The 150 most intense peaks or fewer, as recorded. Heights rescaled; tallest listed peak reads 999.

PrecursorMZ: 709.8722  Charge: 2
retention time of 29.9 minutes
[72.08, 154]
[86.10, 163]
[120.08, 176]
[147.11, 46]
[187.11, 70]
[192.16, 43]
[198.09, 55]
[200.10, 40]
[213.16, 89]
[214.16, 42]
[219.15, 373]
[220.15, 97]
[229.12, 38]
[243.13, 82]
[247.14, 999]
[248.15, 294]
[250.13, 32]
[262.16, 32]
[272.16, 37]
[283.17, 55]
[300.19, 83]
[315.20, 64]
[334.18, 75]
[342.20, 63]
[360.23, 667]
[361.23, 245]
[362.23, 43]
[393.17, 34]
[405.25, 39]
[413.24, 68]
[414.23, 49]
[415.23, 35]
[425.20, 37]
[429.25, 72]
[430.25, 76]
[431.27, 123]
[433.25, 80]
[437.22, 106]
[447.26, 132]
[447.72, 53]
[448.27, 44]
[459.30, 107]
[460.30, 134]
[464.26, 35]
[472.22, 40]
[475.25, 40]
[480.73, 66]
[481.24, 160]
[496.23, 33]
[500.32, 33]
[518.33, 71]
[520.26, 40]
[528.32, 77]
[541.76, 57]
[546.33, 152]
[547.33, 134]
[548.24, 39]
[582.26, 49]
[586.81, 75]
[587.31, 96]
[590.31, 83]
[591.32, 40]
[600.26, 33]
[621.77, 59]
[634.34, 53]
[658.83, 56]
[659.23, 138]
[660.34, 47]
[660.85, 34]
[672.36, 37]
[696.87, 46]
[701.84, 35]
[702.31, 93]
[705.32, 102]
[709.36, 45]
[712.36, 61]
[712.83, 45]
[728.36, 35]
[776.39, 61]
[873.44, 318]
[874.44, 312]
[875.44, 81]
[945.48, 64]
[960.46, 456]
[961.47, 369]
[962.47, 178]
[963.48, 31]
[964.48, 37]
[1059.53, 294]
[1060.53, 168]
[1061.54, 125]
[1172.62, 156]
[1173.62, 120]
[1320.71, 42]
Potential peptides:
#1 VFIVSPADGATVDK - 99%
Modifications: none; Formula: C64H103N15O21; Calculated monoisotopic mass: 1417.7453 Da; Precursor mass error: -10.9 ppm; Bond coverage: 7 of 13; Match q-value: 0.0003; Residues whose order the peaks leave open: P6-D8, G9-D13
Labelled peaks: imm. V at 72.08; imm. L/I at 86.10; imm. F at 120.08; y1 at 147.11; internal VS at 187.11; internal IV at 213.16; a2 at 219.15; a2 iso1 at 220.15; b2 at 247.14; b2 iso1 at 248.15; internal ATV at 272.16; internal IVS at 300.19; b3 at 360.23; b3 iso1 at 361.23; b3 iso2 at 362.23; y9^2 at 437.22; internal FIVS at 447.26; b4 at 459.30; y10-NH3^2 at 472.22; y10^2 at 480.73; a5 at 518.33; b5-H2O at 528.32; b5 at 546.33; y12^2 at 586.81; y6 at 590.31; y6 iso1 at 591.32; y13^2 at 660.34; y13^2 iso1 at 660.85; y9 at 873.44; y9 iso1 at 874.44; y9 iso2 at 875.44; y10 at 960.46; y10 iso1 at 961.47; y10 iso2 at 962.47; y11 at 1059.53; y11 iso1 at 1060.53; y11 iso2 at 1061.54; y12 at 1172.62; y12 iso1 at 1173.62

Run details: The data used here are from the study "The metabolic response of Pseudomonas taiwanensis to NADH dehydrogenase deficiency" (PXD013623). Taxon: Pseudomonas taiwanensis. Sample details: strain: VLB120; material: cells. Cleavage enzyme: trypsin. Source instrument: 6550 iFunnel Q-TOF LC/MS.